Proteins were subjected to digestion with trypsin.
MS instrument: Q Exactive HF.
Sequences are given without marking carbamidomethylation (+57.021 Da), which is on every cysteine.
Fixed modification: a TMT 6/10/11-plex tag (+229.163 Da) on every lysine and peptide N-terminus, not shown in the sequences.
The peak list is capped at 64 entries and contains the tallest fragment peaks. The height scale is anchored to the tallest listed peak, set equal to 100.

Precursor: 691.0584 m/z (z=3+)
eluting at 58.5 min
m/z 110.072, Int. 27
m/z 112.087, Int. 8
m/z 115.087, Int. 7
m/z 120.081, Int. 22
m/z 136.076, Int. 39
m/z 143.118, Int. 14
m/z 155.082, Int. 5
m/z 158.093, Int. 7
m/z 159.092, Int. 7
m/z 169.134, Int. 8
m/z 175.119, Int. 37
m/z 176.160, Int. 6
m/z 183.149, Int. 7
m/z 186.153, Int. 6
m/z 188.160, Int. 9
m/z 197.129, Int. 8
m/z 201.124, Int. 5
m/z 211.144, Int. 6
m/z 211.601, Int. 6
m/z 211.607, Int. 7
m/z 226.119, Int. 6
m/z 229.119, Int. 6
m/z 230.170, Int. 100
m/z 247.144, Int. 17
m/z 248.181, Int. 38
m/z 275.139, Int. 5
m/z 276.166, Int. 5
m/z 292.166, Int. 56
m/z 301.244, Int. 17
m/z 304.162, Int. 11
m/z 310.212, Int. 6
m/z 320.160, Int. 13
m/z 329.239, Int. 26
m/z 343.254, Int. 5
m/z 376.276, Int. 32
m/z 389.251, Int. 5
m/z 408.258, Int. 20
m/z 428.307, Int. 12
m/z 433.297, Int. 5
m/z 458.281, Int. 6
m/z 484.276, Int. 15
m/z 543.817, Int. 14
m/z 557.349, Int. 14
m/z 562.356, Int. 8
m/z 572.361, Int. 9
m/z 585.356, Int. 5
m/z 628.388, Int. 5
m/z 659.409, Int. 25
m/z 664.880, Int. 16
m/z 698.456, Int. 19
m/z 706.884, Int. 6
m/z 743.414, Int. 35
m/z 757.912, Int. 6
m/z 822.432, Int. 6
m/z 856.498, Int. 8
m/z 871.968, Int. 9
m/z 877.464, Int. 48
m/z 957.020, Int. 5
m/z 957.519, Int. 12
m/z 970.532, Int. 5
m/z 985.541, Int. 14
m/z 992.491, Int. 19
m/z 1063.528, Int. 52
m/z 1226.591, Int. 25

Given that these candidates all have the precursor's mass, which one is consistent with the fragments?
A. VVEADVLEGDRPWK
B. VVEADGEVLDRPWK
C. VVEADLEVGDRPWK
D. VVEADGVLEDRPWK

C, i.e. VVEADLEVGDRPWK. b and y ions matched to peaks: 14 for A, 14 for B, 17 for C and 14 for D.

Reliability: 0.99
Ions assigned: 376.28 -> y1; 562.36 -> y2; 659.41 -> y3; 408.26 -> y4²⁺; 543.82 -> y7²⁺; 664.88 -> y9²⁺; 757.91 -> y11²⁺; 822.43 -> y12²⁺; 871.97 -> y13²⁺; 329.24 -> b1; 428.31 -> b2; 557.35 -> b3; 628.39 -> b4; 743.41 -> b5; 856.50 -> b6; 985.54 -> b7; 706.88 -> b11²⁺; 970.53 -> y6-NH3; 301.24 -> a1; 112.09 -> immonium R-NH3; 159.09 -> immonium W; 230.17 -> tag ion